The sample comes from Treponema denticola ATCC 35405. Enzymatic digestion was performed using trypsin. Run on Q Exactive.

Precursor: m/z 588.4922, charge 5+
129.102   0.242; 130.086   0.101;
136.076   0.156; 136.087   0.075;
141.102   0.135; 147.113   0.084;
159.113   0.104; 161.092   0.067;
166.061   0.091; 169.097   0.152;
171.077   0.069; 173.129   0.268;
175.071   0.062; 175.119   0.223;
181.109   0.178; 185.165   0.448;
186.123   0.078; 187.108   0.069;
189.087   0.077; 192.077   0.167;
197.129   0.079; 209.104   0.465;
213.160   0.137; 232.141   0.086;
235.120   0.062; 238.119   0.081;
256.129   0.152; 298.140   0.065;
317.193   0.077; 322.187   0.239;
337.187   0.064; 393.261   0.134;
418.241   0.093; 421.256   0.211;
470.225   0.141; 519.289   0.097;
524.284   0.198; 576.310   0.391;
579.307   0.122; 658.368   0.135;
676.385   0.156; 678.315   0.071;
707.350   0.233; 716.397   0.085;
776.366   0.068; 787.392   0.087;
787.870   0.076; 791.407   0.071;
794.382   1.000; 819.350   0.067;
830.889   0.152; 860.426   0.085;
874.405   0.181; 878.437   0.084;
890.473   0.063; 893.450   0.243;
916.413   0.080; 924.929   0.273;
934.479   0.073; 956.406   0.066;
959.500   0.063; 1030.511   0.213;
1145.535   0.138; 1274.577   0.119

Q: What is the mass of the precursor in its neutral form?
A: Neutral mass = 5 × (m/z − 1.00728) = 2937.425 Da.

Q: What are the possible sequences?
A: VLAHPASVDSITSSGNKEDHVSMGTTAAR
Match probability: 99%

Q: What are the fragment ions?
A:
int. PA-CO	141.102
int. SV-CO	159.113
int. TS-CO	161.092
int. PA	169.097
int. TS-H2O	171.077
int. SS	175.071
y1	175.119
int. AH-CO	181.109
a2	185.165
int. SV	187.108
int. TS	189.087
int. AH	209.104
b2	213.160
int. HP	235.120
int. PAS-H2O	238.119
int. PAS	256.129
y3	317.193
int. LAH	322.187
a4	393.261
y4	418.241
b4	421.256
int. PASVD	470.225
y5	519.289
y6	576.310
b7-H2O	658.368
y7	707.350
y8-H2O	776.366
y8	794.382
y16++	830.889
y17++	874.405
b9	890.473
y9	893.450
y18-NH3++	916.413
y18++	924.929
b10-H2O	959.500
y10	1030.511
y11	1145.535
y12	1274.577

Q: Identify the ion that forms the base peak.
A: The signal at m/z 794.382 is annotated y8: the last 8 residues (SMGTTAAR), charge 1+.

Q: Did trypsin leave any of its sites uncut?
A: Cleavage did not occur after K17; the total is 1.

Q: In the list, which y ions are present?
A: y1, y3, y4, y5, y6, y7, y8, y9, y10, y11, y12, y16, y17 and y18.